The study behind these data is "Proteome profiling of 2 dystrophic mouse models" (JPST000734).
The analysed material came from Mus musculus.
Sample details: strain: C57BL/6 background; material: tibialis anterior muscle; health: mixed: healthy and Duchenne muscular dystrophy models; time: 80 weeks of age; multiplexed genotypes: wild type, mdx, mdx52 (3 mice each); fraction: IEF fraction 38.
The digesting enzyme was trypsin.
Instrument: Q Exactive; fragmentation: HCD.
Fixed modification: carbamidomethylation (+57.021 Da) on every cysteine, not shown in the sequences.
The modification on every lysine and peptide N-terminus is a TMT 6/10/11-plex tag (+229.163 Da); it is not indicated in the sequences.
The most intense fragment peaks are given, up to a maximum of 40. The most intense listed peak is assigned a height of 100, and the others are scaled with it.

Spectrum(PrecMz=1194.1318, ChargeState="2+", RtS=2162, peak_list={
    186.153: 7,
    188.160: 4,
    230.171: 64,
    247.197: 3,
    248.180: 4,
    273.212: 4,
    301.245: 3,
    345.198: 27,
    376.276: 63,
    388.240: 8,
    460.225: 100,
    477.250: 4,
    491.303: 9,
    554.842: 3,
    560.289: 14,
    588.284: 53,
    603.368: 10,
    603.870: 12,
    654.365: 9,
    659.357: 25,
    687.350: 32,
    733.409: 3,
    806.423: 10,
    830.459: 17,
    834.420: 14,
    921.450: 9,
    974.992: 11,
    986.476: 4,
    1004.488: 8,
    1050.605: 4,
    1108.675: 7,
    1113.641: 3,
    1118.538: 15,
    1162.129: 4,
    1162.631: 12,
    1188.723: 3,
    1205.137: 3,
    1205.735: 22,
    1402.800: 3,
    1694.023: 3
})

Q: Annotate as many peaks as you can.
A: [(376.276, "y1 +K"), (491.303, "y2 +D"), (654.365, "y3 +Y"), (1108.675, "y5 +PK"), (1205.735, "y6 +P"), (345.198, "b1 +D"), (460.225, "b2 +D"), (588.284, "b3 +Q"), (687.350, "b4 +V"), (834.420, "b5 +F"), (921.450, "b6 +S"), (1004.488, "b7-CH4SO"), (1118.538, "b8-CH4SO"), (560.289, "a3"), (659.357, "a4"), (806.423, "a5"), (1162.129, "precursor-CH4SO++"), (733.409, "internal PKYD"), (830.459, "internal PPKYD"), (230.171, "tag ion")]

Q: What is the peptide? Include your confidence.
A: DDQVFSM(+15.99)NPPKYDK (very strong)

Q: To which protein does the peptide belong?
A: Myosin-4 (Myh4, Q5SX39), residues 74 to 87.

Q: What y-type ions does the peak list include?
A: y1, y2, y3, y5 and y6.

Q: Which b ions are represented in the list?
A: b1, b2, b3, b4, b5 and b6.